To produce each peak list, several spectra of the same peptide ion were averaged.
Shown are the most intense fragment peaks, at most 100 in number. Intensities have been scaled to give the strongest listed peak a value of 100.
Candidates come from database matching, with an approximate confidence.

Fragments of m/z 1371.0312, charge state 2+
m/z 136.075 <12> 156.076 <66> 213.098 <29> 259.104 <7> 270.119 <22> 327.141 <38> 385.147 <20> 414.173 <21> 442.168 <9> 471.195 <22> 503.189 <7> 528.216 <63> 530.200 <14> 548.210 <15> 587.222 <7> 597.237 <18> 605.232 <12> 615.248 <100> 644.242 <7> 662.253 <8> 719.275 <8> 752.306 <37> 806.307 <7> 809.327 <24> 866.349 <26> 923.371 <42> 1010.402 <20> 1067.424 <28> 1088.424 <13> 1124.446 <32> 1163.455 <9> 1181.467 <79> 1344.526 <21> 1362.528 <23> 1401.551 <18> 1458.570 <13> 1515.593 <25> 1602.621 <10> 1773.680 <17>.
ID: GGSGGSYGGGSGSGGGSGGGYGGGSGGGHSGGSGGGH 0.99
Modifications: none | Share of listed intensity explained: 95% | Cleavages seen: 24 of 36 | Protein match: Keratin, type I cytoskeletal 9 (KRT9, P35527) | Residues: 514-550 | Species: Homo sapiens | Stretches of unproven order: G1-G4, G5-Y7, G8-S13
Ion assignments: {"156.076": "y(1)+", "213.098": "y(2)+", "270.119": "y(3)+", "327.141": "y(4)+", "414.173": "y(5)+", "471.195": "y(6)+", "528.216": "y(7)+", "615.248": "y(8)+", "752.306": "y(9)+", "809.327": "y(10)+", "866.349": "y(11)+", "923.371": "y(12)+", "1010.402": "y(13)+", "1067.424": "y(14)+", "1124.446": "y(15)+", "1181.467": "y(16)+", "1344.526": "y(17)+", "1401.551": "y(18)+", "1458.570": "y(19)+", "1515.593": "y(20)+", "1602.621": "y(21)+", "1773.680": "y(24)+", "1088.424": "y(30)++", "259.104": "b(4)+", "597.237": "y(8)-H2O+", "1163.455": "y(16)-H2O+", "385.147": "b(6)-H2O+", "548.210": "b(7)-H2O+", "605.232": "b(8)-H2O+", "662.253": "b(9)-H2O+", "719.275": "b(10)-H2O+", "806.307": "b(11)-H2O+", "1362.528": "precursor-NH3++", "136.075": "immonium Y"}

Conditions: The biological material was derived from Homo sapiens. Fragmentation type: HCD.